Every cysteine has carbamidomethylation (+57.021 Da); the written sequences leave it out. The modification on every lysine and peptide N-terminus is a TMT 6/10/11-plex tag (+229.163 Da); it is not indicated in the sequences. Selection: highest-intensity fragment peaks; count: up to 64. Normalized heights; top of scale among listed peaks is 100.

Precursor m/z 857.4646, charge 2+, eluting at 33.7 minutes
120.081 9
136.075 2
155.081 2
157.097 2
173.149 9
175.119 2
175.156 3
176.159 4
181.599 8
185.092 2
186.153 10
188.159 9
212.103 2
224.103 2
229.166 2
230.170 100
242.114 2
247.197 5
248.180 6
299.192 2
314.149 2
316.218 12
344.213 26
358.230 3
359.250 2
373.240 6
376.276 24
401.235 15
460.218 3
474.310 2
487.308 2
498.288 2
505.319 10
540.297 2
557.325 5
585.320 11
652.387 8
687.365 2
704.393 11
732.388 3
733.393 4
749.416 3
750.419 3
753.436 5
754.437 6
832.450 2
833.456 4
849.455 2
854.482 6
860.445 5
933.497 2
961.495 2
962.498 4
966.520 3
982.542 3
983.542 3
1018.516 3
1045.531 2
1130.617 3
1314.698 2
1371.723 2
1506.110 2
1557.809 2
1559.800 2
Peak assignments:
376.276 y1 +K
505.319 y2 +E
652.387 y3 +F
753.436 y4 +T
854.482 y5 +T
982.542 y6 +Q
344.213 b1 +N
401.235 b2 +G
498.288 b3 +P
585.320 b4 +S
732.388 b5 +F
860.445 b6 +Q
961.495 b7 +T
359.250 y1-17
487.308 y2-18
316.218 a1
373.240 a2
557.325 a4
704.393 a5
832.450 a6
933.497 a7
224.103 int. GPS-18
242.114 int. GPS
460.218 int. PSFQ
120.081 immonium F
230.170 tag ion
983.542 y6 13C
Top hit: NGPSFQTTFEK (confidence 99%)
Modifications: only the fixed ones | Molecular formula: C72[13C]8H122N16[15N]2O23 | Share of listed intensity explained: 68% | Source protein: Vacuolar protein sorting 13 homolog C (Vps13c, A0A8I5ZMR7) | Location: 977-987 | Precursor neutral mass: 1712.915 Da | Order not fixed by the main ion series: none

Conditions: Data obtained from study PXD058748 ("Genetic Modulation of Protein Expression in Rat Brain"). The sample comes from Rattus norvegicus. Digestion protease: trypsin. Instrument and fragmentation method: Orbitrap Fusion, HCD.